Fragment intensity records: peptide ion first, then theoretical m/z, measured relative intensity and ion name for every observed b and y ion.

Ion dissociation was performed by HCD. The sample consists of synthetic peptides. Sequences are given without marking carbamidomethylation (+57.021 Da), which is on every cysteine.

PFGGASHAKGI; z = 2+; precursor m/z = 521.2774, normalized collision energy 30
132.102 ... 4 y1+ | 189.123 ... 3 y2+ | 245.128 ... 37 b2+ | 302.150 ... 11 b3+ | 317.218 ... 16 y3+
327.653 ... 7 b7++ | 359.171 ... 4 b4+ | 363.172 ... 5 b8++ | 388.255 ... 9 y4+ | 399.217 ... 8 y9++
427.219 ... 38 b9++ | 430.208 ... 4 b5+ | 455.730 ... 19 b10++ | 472.751 ... 28 y10++ | 525.314 ... 6 y5+
612.346 ... 8 y6+ | 654.299 ... 7 b7+ | 683.383 ... 4 y7+ | 725.337 ... 12 b8+ | 740.405 ... 10 y8+
797.426 ... 100 y9+ | 853.432 ... 2 b9+ | 944.495 ... 49 y10+

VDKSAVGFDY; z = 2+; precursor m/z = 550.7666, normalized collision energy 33
182.081 ... 100 y1+ | 215.103 ... 10 b2+ | 297.108 ... 91 y2+ | 343.198 ... 11 b3+ | 430.230 ... 9 b4+
444.177 ... 3 y3+ | 460.230 ... 2 b9++ | 501.198 ... 3 y4+ | 501.267 ... 34 b5+ | 600.335 ... 33 b6+
657.357 ... 20 b7+ | 671.304 ... 2 y6+ | 804.425 ... 14 b8+ | 886.430 ... 15 y8+ | 919.452 ... 30 b9+
1001.457 ... 16 y9+

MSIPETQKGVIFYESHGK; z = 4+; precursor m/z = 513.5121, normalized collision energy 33
147.113 ... 31 y1+ | 204.134 ... 16 y2+ | 214.616 ... 4 y4++ | 219.080 ... 35 b2+ | 341.193 ... 18 y3+
360.669 ... 15 y6++ | 428.225 ... 40 y4+ | 434.203 ... 18 y7++ | 490.745 ... 10 y8++ | 536.279 ... 4 b10++
557.268 ... 45 y5+ | 558.259 ... 13 b5+ | 573.962 ... 100 y15+++ | 632.838 ... 13 y11++ | 720.331 ... 82 y6+
747.391 ... 33 y13++ | 747.887 ... 22 b13++ | 811.912 ... 18 y14++ | 812.408 ... 16 b14++ | 860.439 ... 61 y15++
867.400 ... 76 y7+ | 972.482 ... 8 b9+ | 980.484 ... 23 y8+ | 1071.550 ... 6 b10+ | 1136.573 ... 25 y10+
1264.668 ... 7 y11+